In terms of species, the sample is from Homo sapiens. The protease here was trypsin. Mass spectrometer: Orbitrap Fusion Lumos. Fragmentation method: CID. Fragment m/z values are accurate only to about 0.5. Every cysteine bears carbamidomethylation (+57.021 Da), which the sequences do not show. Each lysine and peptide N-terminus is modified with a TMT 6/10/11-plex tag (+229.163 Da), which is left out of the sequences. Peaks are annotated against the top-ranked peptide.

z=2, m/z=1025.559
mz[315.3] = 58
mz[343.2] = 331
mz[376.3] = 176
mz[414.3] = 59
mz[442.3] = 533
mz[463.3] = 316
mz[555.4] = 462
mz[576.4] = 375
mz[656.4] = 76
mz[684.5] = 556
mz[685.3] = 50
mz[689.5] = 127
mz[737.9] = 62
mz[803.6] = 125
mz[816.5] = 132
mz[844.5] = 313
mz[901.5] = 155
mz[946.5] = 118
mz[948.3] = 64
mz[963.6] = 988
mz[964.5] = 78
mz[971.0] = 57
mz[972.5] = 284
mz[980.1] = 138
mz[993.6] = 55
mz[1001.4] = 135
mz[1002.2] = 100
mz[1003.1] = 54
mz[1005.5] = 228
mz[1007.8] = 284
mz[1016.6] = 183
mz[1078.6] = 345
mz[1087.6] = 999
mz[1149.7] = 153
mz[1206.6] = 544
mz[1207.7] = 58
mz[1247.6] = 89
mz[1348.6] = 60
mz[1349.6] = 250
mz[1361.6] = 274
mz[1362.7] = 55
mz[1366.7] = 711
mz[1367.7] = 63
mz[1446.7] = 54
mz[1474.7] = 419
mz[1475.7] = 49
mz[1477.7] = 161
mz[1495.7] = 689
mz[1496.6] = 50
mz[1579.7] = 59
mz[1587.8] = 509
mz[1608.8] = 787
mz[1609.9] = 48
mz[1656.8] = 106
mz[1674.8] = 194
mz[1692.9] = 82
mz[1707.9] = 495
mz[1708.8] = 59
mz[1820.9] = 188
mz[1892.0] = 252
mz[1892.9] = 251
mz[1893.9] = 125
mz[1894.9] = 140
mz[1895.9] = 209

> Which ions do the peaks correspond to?
y1: 376.3
y2: 463.3
y3: 576.4
y4: 689.5
y5: 803.6
y6: 963.6
y7: 1078.6
y8: 1149.7
y9: 1206.6
y10: 1366.7
y11: 1495.7
y12: 1608.8
y13: 1707.9
b1: 343.2
b2: 442.3
b3: 555.4
b4: 684.5
b5: 844.5
b6: 901.5
b7: 972.5
b8: 1087.6
b9: 1247.6
b10: 1361.6
b11: 1474.7
b12: 1587.8
b13: 1674.8
y6-NH3: 946.5
y10-H2O: 1348.6
y10-NH3: 1349.6
y11-H2O: 1477.7
b13-H2O: 1656.8
a1: 315.3
a2: 414.3
a4: 656.4
a5: 816.5
a11: 1446.7
precursor-H2O++: 1016.6
b4 isotope: 685.3
y6 isotope: 964.5
y9 isotope: 1207.7
b10 isotope: 1362.7
y10 isotope: 1367.7
b11 isotope: 1475.7
y11 isotope: 1496.6
y12 isotope: 1609.9
y13 isotope: 1708.8

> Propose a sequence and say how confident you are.
LVIECGADCNILSK, probability 99%

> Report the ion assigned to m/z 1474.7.
The signal at m/z 1474.7 is annotated b11: the first 11 residues (LVIECGADCNI), charge 1+.

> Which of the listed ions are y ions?
y1, y2, y3, y4, y5, y6, y7, y8, y9, y10, y11, y12 and y13.